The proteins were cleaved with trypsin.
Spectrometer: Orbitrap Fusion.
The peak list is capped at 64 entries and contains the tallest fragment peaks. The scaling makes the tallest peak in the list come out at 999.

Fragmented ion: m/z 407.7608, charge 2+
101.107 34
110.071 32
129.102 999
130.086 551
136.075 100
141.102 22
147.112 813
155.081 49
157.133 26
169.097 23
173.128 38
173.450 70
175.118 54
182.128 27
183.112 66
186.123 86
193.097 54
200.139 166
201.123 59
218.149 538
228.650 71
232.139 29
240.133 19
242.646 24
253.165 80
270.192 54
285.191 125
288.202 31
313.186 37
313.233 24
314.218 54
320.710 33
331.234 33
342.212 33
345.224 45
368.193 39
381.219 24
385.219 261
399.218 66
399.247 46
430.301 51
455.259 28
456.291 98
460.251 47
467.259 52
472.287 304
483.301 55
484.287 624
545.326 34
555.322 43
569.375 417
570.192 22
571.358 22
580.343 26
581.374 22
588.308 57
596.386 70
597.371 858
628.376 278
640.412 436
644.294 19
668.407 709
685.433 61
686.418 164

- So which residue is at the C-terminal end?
  It is lysine (K).

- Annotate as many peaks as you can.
  101.107: imm(K), 129.102: y1-H2O, 130.086: y1-NH3, 147.112: y1, 200.139: y2-H2O, 201.123: y2-NH3, 218.149: y2, 242.646: b4^2+, 253.165: b2-NH3, 270.192: b2, 331.234: y3, 342.212: y6-H2O^2+, 368.193: b3-NH3, 385.219: b3, 399.247: prec-NH3^2+, 430.301: y4, 456.291: a4, 467.259: b4-NH3, 484.287: b4, 545.326: y5, 569.375: a5, 580.343: b5-NH3, 597.371: b5, 640.412: a6, 668.407: b6

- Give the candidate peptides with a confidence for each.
  LRDVIAK
Posterior probability: 0.99